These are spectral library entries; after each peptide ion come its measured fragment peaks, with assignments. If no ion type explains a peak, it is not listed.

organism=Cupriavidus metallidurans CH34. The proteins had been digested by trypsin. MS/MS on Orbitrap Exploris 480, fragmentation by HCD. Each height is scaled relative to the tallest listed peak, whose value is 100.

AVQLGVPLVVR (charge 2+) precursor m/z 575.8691
143.12	74	a2
158.09	35	y1-NH3
171.11	63	b2
175.12	100	y1
299.17	35	b3
583.39	45	y5
739.49	55	y7
852.56	35	y8
Match probability: 99%

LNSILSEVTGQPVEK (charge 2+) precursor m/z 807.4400
228.13	46	b2
258.15	14	y2-H2O
276.15	12	y2
296.20	9	SIL-H2O internal
297.16	60	b3-H2O
314.21	15	SIL internal
315.17	61	b3
326.17	22	PVE internal
410.24	20	b4-H2O
411.23	9	b4-NH3
472.28	100	y4
657.36	21	y6
758.40	21	y7
1073.54	43	y10
1186.64	34	y11
Match probability: 99%

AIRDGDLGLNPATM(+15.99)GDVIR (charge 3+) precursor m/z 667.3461
157.13	5	a2
169.10	17	PA internal
171.11	8	LG internal
175.12	22	y1
200.14	11	LN-CO internal
228.13	10	LN internal
249.09	6	TM(+15.99) internal
387.27	13	y3
430.72	6	y8-H2O^2+
456.25	10	y9-CH4SO^2+
479.25	13	y9-H2O^2+
488.25	36	y9^2+
496.25	7	b5-NH3
559.32	30	y5
628.30	42	b6
642.36	13	y6-CH4SO
706.35	13	y6
741.39	11	b7
743.41	47	y7-CH4SO
798.41	86	b8
807.40	31	y7
814.44	15	y8-CH4SO
878.44	11	y8
883.50	35	a9
911.50	100	b9
975.49	34	y9
997.54	18	a10
1025.53	65	b10
Match probability: 99%

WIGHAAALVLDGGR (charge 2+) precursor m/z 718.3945
158.09	11	y1-NH3
159.09	15	Imm-W
167.09	27	GH-CO internal
171.11	8	IG internal
175.12	20	y1
195.09	41	GH internal
209.10	15	HA internal
266.12	26	GHA internal
272.18	51	a2
289.16	76	y3
300.17	7	b2
308.17	6	IGH internal
337.16	9	GHAA internal
379.21	5	IGHA internal
404.19	10	y4
466.26	8	a4
494.25	6	b4
517.27	16	y5
537.29	6	a5
540.30	21	y11^2+
565.29	14	b5
568.81	20	y12^2+
616.34	25	y6
625.35	8	y13^2+
636.33	8	b6
709.88	22	p-NH3^2+
729.42	32	y7
800.46	50	y8
871.50	96	y9
942.54	100	y10
1079.60	10	y11
1136.62	61	y12
1249.69	5	y13
Match probability: 99%